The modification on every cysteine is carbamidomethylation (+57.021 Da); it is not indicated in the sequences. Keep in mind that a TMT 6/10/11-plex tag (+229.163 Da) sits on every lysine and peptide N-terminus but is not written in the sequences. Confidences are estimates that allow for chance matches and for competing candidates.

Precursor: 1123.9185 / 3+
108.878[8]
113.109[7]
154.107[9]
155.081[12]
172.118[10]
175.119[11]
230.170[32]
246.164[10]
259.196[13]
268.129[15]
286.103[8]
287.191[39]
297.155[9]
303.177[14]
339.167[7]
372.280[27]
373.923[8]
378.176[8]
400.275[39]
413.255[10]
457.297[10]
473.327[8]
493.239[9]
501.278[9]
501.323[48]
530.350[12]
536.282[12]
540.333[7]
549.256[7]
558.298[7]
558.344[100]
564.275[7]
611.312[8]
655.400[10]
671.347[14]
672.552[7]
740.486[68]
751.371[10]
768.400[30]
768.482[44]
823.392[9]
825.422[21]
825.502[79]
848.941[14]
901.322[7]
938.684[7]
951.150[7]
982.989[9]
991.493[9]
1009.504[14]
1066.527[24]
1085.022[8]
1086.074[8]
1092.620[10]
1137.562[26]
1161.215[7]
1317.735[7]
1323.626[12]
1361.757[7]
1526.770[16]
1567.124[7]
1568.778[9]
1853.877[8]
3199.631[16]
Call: GLTGPIGPP(ox)GP(ox)AGAP(ox)GDKGEAGPSGPP(ox)GPTGAR
Probability correct: 65%
Could also be: n/a
Measured neutral mass: 3368.734 Da
Identified fragments:
* 558.344 = b4+
* 825.502 = b7+
* 740.486 = a6+
* 501.323 = b3+
* 768.482 = b6+
* 287.191 = b1+
* 400.275 = b2+
* 230.170 = tag ion
* 768.400 = y8+
* 372.280 = a2+
* 1137.562 = y13+
* 1066.527 = y12+
* 825.422 = y9+
* 268.129 = internal-GPP(ox)
* 1009.504 = y11+
* 671.347 = y7+
* 303.177 = y3+
* 259.196 = a1+
* 1323.626 = y15+
* 155.081 = internal-GP
* 530.350 = a4+
* 175.119 = y1+
* 751.371 = y8-NH3+
* 655.400 = b5+
* 1092.620 = b10+
* 991.493 = y11-H2O+
* 501.278 = y5+
* 286.103 = internal-P(ox)GD
* 473.327 = a3+
* 540.333 = b4-H2O+
* 558.298 = y6+
* 339.167 = internal-PSGP

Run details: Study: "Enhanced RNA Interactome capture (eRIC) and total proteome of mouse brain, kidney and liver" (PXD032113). This one is from Mus musculus. Ex vivo enhanced RNA interactome capture (eRIC) was used to define the RNA-bound proteomes of mouse brain, kidney and liver, comparing UV-crosslinked organ cryosections with non-crosslinked controls and with the total proteome input. Digestion was done with trypsin. Tandem mass spectra were obtained on Orbitrap Fusion Lumos.